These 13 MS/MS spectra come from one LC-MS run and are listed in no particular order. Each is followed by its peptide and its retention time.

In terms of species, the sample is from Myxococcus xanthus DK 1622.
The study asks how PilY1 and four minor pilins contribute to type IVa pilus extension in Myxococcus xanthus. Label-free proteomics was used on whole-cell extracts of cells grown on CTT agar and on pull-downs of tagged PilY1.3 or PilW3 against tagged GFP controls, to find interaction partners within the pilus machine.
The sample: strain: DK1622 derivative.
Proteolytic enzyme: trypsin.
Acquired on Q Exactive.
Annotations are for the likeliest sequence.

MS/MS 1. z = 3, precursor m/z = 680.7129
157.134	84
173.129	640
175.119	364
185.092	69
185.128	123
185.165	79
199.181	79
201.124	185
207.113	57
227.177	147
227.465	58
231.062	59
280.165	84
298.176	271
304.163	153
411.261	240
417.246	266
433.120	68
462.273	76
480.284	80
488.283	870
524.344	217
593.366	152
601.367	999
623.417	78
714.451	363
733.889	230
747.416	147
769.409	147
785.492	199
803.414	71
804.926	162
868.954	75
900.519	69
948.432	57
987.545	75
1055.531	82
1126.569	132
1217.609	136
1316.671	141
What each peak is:
175.12,y1
304.16,y2
417.25,y3
488.28,y4
601.37,y5
714.45,y6
785.49,y7
900.52,y8
987.55,y9
1217.61,y11
1316.67,y12
201.12,b2
298.18,b3
280.17,b3-18
480.28,b5-18
593.37,b6-18
173.13,a2
157.13,int AI-28
185.09,int PS
185.13,int AI
199.18,int LL-28
227.18,int LL
231.06,int DD
411.26,int LPSL
433.12,int DDSD
524.34,int PSLLL
623.42,int PSLLLV
Likeliest peptide: SLPSLLLVDDSDAILALER
ID confidence: confident
Elution time: 117.2 minutes

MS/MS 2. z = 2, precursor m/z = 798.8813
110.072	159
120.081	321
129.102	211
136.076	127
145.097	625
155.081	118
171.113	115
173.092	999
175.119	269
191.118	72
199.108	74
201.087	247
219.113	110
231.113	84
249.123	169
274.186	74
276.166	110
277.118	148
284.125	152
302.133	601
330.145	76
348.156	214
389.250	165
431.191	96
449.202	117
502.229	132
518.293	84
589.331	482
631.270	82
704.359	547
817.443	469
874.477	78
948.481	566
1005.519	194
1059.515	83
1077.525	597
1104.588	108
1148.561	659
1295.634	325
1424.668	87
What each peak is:
175.12,y1
276.17,y2
389.25,y3
518.29,y4
589.33,y5
704.36,y6
817.44,y7
948.48,y8
1077.53,y9
1148.56,y10
1295.63,y11
1424.67,y12
173.09,b2
302.13,b3
449.20,b4
1059.52,y9-18
155.08,b2-18
284.13,b3-18
431.19,b4-18
502.23,b5-18
631.27,b6-18
145.10,a2
191.12,int FA-28
201.09,int AE
219.11,int FA
249.12,int EF-28
277.12,int EF
330.15,int AEF-18
348.16,int AEF
120.08,immonium F
Likeliest peptide: TAEFAEMLDAELTR
ID confidence: confident
Elution time: 88.1 minutes

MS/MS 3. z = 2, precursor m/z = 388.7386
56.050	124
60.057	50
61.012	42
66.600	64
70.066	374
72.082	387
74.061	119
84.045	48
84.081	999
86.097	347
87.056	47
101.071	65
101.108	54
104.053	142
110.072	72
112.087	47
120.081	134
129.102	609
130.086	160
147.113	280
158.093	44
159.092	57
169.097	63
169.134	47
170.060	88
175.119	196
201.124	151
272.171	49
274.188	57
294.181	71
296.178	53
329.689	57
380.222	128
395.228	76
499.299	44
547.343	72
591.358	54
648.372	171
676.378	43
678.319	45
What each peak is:
147.11,y1
294.18,y2
395.23,y3
296.18,y5(2+)
648.37,y6
129.10,y1-18
130.09,y1-17
169.10,b2-17
101.11,a1
380.22,precursor-17(2+)
70.07,immonium P
72.08,immonium V
74.06,immonium T
84.08,immonium K-17
120.08,immonium F
Likeliest peptide: KGPVTFK
ID confidence: confident
Elution time: 13.0 minutes

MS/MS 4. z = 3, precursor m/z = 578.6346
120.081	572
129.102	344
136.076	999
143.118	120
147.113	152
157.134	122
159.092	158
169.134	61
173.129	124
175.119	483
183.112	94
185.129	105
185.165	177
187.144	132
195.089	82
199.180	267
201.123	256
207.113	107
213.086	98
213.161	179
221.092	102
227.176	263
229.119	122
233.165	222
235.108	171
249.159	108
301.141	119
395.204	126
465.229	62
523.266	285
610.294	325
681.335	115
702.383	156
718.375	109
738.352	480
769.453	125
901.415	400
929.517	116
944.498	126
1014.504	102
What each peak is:
175.12,y1
395.20,y3
523.27,y5
610.29,y6
681.34,y7
738.35,y8
901.42,y9
1014.50,y10
702.38,b7-18
233.17,a2
199.18,int IL-28
207.11,int FS-28
221.09,int YG
227.18,int IL
235.11,int FS
120.08,immonium F
136.08,immonium Y
Likeliest peptide: IFSTGTILYGASGAGYR
ID confidence: confident
Elution time: 69.7 minutes

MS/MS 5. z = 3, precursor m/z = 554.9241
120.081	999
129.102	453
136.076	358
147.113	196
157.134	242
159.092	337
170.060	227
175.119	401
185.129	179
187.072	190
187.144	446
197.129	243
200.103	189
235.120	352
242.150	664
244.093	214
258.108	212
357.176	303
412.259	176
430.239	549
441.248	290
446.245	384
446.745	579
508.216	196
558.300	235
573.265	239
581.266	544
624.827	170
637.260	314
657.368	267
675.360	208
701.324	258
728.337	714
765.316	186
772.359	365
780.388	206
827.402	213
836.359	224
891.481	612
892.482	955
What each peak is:
175.12,y1
508.22,y4
637.26,y5
765.32,y6
836.36,y7
581.27,b6
728.34,b7
827.40,b8
573.27,y5-64
701.32,y6-64
772.36,y7-64
357.18,int GVAE
120.08,immonium F
Likeliest peptide: SHGVAEFVAQEEM(ox)GR
ID confidence: confident
Apparently also in the isolation window: GALATGEGLPHVQPGTR, charge 3, m/z 554.30; its peaks: b3 242.15, y4 430.24, y5 558.30, y6 657.37, y8 891.48
Elution time: 39.8 minutes

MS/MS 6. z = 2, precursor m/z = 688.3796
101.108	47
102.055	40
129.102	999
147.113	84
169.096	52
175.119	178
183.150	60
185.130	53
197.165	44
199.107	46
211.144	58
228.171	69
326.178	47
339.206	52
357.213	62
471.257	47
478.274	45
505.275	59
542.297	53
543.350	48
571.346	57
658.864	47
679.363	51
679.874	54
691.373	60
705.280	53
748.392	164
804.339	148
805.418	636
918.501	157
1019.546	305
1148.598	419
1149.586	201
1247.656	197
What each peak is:
175.12,y1
505.28,y5
691.37,y7
748.39,y8
805.42,y9
918.50,y10
1019.55,y11
1148.60,y12
1247.66,y13
228.17,b2
357.21,b3
571.35,b5
211.14,b2-17
339.21,b3-18
101.11,a1
543.35,a5
679.87,precursor-17(2+)
102.06,immonium E
Likeliest peptide: KVETLGGSVGVSSR
ID confidence: confident
Elution time: 24.6 minutes

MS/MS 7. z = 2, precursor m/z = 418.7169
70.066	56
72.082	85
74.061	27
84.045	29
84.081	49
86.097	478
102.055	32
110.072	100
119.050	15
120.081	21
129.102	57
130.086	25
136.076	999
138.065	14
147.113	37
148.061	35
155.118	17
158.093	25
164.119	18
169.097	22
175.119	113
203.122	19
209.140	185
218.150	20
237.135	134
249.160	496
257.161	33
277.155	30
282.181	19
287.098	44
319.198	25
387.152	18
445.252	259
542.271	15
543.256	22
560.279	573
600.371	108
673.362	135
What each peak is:
175.12,y1
445.25,y4
560.28,y5
673.36,y6
277.16,b2
158.09,y1-17
257.16,y2-17
542.27,y5-18
543.26,y5-17
249.16,a2
287.10,int DGN
72.08,immonium V
86.10,immonium L/I
136.08,immonium Y
Likeliest peptide: YIDGNVR
ID confidence: confident
Elution time: 14.4 minutes

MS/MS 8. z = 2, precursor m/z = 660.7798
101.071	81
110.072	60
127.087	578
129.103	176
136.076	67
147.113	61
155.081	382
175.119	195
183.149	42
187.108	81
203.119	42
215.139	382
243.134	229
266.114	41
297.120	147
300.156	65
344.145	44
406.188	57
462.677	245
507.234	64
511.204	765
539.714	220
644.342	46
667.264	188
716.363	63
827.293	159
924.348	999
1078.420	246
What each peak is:
175.12,y1
406.19,y3
507.23,y4
667.26,y5
827.29,y6
924.35,y7
462.68,y7(2+)
511.20,y8(2+)
1078.42,y9
539.71,y9(2+)
243.13,b2
300.16,b3
215.14,a2
127.09,int GP-28
155.08,int GP
Likeliest peptide: LEGPPC(cam)C(cam)TAC(cam)R
ID confidence: confident
Elution time: 19.8 minutes

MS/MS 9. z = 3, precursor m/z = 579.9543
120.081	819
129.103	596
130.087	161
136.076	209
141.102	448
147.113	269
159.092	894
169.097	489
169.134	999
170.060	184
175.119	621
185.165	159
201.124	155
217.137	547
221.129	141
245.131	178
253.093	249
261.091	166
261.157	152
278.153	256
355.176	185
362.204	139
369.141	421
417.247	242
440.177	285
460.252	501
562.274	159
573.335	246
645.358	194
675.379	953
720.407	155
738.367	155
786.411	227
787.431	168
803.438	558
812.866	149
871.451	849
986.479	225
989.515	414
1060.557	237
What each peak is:
175.12,y1
417.25,y3
645.36,y5
871.45,y7
986.48,y8
562.27,y9(2+)
245.13,b2
738.37,y12-18(2+)
217.14,a2
Likeliest peptide: LMEIQHDPELDLER
ID confidence: confident
Elution time: 54.4 minutes

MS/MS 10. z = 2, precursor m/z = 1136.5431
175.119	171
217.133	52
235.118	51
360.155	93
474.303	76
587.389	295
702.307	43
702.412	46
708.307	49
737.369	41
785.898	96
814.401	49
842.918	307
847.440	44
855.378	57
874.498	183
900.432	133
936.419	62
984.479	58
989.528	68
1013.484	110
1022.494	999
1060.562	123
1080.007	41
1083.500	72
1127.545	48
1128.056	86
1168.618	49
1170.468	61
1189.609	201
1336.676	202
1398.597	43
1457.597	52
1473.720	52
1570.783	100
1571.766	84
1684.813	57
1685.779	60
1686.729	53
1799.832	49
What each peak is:
175.12,y1
474.30,y4
587.39,y5
702.41,y6
874.50,y8
989.53,y9
1060.56,y10
1189.61,y11
1336.68,y12
1473.72,y13
737.37,y13(2+)
1570.78,y14
785.90,y14(2+)
814.40,y15(2+)
1684.81,y16
842.92,y16(2+)
1799.83,y17
900.43,y17(2+)
1022.49,y19(2+)
1080.01,y20(2+)
702.31,b7
936.42,b9
1083.50,b10
1398.60,b13
1013.48,y19-18(2+)
1127.55,precursor-18(2+)
235.12,int PH
360.16,int DPF
1128.06,precursor-18(2+) 13C
Likeliest peptide: IDPFDGGPHFEADTADISLVR
ID confidence: confident
Elution time: 80.9 minutes

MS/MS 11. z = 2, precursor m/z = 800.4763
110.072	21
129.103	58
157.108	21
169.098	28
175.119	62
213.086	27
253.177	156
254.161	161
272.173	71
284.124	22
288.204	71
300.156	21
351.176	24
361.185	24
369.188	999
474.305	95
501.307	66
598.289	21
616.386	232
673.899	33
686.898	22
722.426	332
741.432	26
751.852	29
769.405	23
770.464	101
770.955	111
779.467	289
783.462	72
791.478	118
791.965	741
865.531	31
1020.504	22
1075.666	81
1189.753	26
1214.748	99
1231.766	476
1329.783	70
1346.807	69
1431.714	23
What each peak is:
175.12,y1
272.17,y2
865.53,y8
1231.77,y11
616.39,y11(2+)
1346.81,y12
673.90,y12(2+)
722.43,y13(2+)
254.16,b2
369.19,b3
1214.75,b11
157.11,y1-18
351.18,b3-18
791.48,precursor-18(2+)
791.97,precursor-17(2+)
213.09,int PD
Likeliest peptide: RPDPIRPGIVLNPR
ID confidence: confident
Elution time: 41.0 minutes

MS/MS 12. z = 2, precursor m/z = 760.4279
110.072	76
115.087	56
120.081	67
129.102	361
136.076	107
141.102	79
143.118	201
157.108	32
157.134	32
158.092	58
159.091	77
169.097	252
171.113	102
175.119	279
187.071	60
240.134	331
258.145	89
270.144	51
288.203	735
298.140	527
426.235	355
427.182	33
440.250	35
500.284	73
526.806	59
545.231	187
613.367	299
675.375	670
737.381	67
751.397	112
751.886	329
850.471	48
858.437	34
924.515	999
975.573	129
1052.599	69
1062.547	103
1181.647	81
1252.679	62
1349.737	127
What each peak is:
175.12,y1
288.20,y2
500.28,y4
613.37,y5
924.52,y8
1052.60,y9
526.81,y9(2+)
1181.65,y10
1252.68,y11
1349.74,y12
675.38,y12(2+)
171.11,b2
157.11,y1-18
158.09,y1-17
143.12,a2
141.10,int PA-28
169.10,int PA
240.13,int EK-18
258.15,int EK
298.14,int PAE
426.24,int PAEK
440.25,int KPVD
Likeliest peptide: AVPAEKPVDLPDLR
ID confidence: confident
Elution time: 51.2 minutes

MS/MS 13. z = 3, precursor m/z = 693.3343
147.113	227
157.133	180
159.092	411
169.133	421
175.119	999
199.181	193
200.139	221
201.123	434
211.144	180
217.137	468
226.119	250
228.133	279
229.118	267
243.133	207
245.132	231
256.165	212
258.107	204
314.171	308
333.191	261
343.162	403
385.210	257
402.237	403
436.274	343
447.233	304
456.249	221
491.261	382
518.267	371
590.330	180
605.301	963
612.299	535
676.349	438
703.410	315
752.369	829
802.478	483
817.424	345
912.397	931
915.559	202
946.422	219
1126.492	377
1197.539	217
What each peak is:
175.12,y1
333.19,y3
447.23,y4
518.27,y5
605.30,y6
752.37,y7
912.40,y8
1126.49,y10
1197.54,y11
256.17,b3
385.21,b4
456.25,b5
201.12,int SL
226.12,int APG
243.13,int LE
314.17,int ALE
Likeliest peptide: AALEAPGASLADVC(cam)FSANTGR
ID confidence: fairly confident
Elution time: 71.1 minutes